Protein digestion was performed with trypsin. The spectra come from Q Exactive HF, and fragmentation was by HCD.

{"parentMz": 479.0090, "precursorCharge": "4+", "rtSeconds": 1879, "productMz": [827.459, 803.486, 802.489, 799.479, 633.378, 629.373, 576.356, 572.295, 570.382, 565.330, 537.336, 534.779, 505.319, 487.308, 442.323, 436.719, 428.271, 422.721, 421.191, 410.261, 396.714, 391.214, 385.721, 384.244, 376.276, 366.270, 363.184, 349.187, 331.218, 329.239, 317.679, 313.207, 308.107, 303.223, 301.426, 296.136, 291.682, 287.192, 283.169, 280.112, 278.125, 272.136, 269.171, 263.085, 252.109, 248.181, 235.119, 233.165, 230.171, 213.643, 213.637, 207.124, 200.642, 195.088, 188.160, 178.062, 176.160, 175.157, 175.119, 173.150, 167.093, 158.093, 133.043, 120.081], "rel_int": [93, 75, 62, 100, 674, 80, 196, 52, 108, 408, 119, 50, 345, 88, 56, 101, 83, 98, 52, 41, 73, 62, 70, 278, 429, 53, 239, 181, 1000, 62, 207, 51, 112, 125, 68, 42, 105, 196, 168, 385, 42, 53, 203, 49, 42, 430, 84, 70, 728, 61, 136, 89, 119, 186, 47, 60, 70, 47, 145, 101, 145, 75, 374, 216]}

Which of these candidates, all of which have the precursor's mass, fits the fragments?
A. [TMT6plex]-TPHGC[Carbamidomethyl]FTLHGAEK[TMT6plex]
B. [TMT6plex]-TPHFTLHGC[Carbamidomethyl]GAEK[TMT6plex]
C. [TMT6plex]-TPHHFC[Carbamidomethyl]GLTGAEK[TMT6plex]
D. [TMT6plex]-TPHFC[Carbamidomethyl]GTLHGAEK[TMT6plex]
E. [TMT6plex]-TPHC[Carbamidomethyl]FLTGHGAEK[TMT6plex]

Choice E ([TMT6plex]-TPHC[Carbamidomethyl]FLTGHGAEK[TMT6plex]).

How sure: very strong, 99%
Marked peaks: 331.218: b1 | 230.171: intact tag | 633.378: y4 | 376.276: y1 | 565.330: b3 | 280.112: int. C[Carbamidomethyl]F-CO | 133.043: Imm-C(cam) | 505.319: y2 | 363.184: b4 2+ | 120.081: Imm-F | 576.356: y3 | 195.088: int. GH | 283.169: b3 2+ | 167.093: int. GH-CO | 303.223: a1 | 537.336: a3 | 308.107: int. C[Carbamidomethyl]F | 436.719: b5 2+ | 827.459: y6 | 207.124: int. PH-CO | 487.308: y2-H2O | 235.119: int. PH | 428.271: b2 | 385.721: y5 2+ | 421.191: int. C[Carbamidomethyl]FL | 572.295: b8 2+ | 534.779: b7-H2O 2+ | 296.136: int. TGH | 252.109: int. GHG | 278.125: int. TGH-H2O | 410.261: b2-H2O